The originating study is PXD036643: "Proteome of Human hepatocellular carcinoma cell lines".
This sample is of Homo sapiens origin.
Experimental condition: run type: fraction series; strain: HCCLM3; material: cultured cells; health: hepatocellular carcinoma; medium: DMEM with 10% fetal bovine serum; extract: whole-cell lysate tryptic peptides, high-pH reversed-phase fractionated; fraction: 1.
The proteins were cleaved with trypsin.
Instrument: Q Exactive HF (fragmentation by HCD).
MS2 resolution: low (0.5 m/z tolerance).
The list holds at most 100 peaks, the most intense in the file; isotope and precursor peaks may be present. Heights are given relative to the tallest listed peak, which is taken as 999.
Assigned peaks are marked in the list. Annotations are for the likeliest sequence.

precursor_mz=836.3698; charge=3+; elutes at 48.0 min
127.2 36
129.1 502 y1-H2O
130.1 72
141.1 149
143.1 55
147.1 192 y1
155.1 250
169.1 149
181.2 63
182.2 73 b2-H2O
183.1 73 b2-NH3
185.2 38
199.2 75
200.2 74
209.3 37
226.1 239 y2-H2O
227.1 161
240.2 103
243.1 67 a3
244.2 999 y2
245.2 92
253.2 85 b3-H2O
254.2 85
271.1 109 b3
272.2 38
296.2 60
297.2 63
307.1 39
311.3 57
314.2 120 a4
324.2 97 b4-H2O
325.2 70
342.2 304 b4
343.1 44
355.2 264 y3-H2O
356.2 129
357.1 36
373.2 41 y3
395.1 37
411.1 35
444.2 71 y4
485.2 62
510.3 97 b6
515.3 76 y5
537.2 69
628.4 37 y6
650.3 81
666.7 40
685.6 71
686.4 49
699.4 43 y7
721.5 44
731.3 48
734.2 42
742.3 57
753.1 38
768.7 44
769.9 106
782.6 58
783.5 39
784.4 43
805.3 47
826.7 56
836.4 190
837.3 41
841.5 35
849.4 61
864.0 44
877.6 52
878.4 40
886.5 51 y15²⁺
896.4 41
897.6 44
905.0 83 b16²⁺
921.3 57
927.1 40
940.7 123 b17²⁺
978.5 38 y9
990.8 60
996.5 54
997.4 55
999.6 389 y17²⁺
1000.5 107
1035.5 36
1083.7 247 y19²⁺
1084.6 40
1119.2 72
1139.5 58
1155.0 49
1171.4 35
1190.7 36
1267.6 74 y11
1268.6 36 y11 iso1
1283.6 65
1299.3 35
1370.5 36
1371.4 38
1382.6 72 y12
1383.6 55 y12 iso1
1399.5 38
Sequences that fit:
#1 KAAAPAPEEEMDEC(cam)EQALAAEPK, carrying a sodium ion in place of a proton (+21.982 Da) at an undetermined site	fairly confident
Source protein: Elongation factor 1-gamma (EEF1G, P26641)
Residues: 253-275
Taxon: Homo sapiens
Neutral mass: 2506.088 Da